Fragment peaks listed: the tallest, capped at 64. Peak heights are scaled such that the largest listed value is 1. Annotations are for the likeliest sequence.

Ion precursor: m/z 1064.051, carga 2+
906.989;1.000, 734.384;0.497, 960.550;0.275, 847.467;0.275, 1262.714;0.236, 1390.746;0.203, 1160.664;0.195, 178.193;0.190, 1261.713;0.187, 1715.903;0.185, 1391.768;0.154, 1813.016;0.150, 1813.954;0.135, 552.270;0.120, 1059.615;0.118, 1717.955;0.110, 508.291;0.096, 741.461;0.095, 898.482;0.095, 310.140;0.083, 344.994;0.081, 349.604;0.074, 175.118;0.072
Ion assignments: 175.118 y1+, 310.140 internal PPD, 508.291 y4+, 734.384 y6+, 847.467 y7+, 898.482 y16-NH3++, 906.989 y16++, 960.550 y8+, 1059.615 y9+, 1160.664 y10+, 1261.713 y11+, 1262.714 y11+ M+1, 1390.746 y12+, 1715.903 y15+
Possible identities:
* GEQPPDLETTVILPESVFR (secure, 99%)
Mods: none; Share of listed intensity explained: 76%; Backbone bonds with an ion: 11 of 18; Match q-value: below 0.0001; Order not shown by the fragments: G1-Q3, P5-L7, P14-E15, S16-F18

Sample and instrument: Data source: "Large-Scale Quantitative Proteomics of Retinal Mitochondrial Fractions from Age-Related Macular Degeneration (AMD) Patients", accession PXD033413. In terms of species, the sample is from Homo sapiens. Conditions of this sample: material: retinal pigment epithelium, organelle-enriched fraction; clinical group: early AMD (Minnesota Grading System stage 2). Digestion: trypsin. MS/MS acquired on Orbitrap Fusion Lumos.